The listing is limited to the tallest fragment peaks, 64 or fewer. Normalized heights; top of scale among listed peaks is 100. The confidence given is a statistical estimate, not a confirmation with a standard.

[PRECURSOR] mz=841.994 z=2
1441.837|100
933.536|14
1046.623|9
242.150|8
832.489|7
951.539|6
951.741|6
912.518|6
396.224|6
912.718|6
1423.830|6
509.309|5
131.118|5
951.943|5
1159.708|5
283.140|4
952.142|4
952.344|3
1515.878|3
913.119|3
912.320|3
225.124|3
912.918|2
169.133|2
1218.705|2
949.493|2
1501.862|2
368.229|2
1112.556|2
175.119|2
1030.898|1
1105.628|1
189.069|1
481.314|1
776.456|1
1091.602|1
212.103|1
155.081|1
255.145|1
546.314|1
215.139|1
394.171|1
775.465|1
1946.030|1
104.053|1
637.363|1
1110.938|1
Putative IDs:
  LQPGGALLTGTSSVLLR - very high, 99%
PTMs: none | Share of listed intensity explained: 70% | Backbone bonds with an ion: 8 of 16 | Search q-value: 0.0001 | Protein's organism: Homo sapiens | Observed mass: 1681.973 Da
Peak labels: int(PG) at 155.081 | y1 at 175.119 | int(PGG) at 212.103 | int(LT) at 215.139 | b2-NH3 at 225.124 | b2 at 242.150 | int(QPG) at 283.140 | a4 at 368.229 | b4 at 396.224 | int(PGGALL) at 509.309 | b7 at 637.363 | y7 at 775.465 | y8 at 832.489 | y9 at 933.536 | y10 at 1046.623 | y11 at 1159.708 | y15-H2O at 1423.830 | y15 at 1441.837

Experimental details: The material is from Homo sapiens. The sample: strain: HCT116; material: cells; treatment: DSP crosslinking; extract: immunoprecipitation, on-bead tryptic digest. Digestion of the proteins employed trypsin. What were the spectra measured on? Q Exactive Plus. These are deconvoluted peaks, so an ion of higher charge, the precursor included, can appear at its 1+ m/z.